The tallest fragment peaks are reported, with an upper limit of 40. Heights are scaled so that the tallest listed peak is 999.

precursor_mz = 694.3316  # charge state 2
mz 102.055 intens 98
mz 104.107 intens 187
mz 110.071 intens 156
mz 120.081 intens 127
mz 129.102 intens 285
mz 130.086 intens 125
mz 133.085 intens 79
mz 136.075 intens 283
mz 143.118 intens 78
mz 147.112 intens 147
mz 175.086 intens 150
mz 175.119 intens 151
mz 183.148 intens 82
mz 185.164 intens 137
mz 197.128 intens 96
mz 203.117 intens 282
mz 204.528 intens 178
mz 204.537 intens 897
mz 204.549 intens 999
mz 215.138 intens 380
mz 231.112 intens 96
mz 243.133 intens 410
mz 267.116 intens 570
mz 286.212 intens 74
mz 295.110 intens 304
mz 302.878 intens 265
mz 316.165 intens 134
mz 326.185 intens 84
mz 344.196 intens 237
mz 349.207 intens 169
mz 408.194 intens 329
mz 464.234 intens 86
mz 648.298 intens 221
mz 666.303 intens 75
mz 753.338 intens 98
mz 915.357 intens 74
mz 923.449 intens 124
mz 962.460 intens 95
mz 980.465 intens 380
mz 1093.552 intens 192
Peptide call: M[Oxidation]FIGGLSW[Oxidation]DTTK
Reliability: 90%
Competing matches: none
Theoretical neutral mass: 1386.6490 Da; Intensity explained: 41%; Cleavages seen: 8 of 11; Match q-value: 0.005; Source protein: Heterogeneous nuclear ribonucleoprotein D0 (Hnrnpd, Q60668); Residues: 99-110; Protein's organism: Mus musculus; Measured neutral mass: 1386.649 Da; Residues the ladder does not order: M1-F2, G5-L6
Fragment ions: y1 +K at 147.112, y3 +TT at 349.207, y4 +D at 464.234, y5 +W[Oxidation] at 666.303, y6 +S at 753.338, y8 +GL at 923.449, y9 +G at 980.465, y10 +I at 1093.552, b2 +M[Oxidation]F at 295.110, b3 +I at 408.194, y1-H2O at 129.102, y1-NH3 at 130.086, y5-H2O at 648.298, y9-H2O at 962.460, b2-CH4SO at 231.112, b3-CH4SO at 344.196, a2 at 267.116, F immonium at 120.081

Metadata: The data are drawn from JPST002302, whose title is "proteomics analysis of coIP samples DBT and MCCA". The origin of the sample is Mus musculus. Sample conditions: treatment: anti-MCCA antibody pull-down. Protein cleavage by trypsin. Peptides were fragmented with HCD and the spectra were recorded on Q Exactive.